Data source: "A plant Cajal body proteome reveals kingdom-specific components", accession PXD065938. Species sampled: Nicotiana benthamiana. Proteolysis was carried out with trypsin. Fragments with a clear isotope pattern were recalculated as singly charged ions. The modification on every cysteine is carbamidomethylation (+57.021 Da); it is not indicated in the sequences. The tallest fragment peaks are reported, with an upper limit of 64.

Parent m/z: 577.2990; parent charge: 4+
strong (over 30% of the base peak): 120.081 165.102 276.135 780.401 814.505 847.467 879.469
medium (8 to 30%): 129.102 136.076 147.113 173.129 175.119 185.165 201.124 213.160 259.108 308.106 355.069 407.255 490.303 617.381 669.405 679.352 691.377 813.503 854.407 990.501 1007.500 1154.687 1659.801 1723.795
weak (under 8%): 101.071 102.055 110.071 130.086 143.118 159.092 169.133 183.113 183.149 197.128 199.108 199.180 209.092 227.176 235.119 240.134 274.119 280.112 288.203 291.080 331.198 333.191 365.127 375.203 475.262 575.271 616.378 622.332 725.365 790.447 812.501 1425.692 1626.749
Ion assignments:
Q immonium 101.07
H immonium 110.07
W immonium 159.09
y1 175.12
a2 185.17
b2 213.16
y14³⁺ 575.27
y12-CH4SO 1425.69
y13 1626.75
y14-CH4SO 1659.80
y14 1723.80
Best candidate: VLVTGLPHSASWQDLKDHM[Oxidation]R
Probability: 60%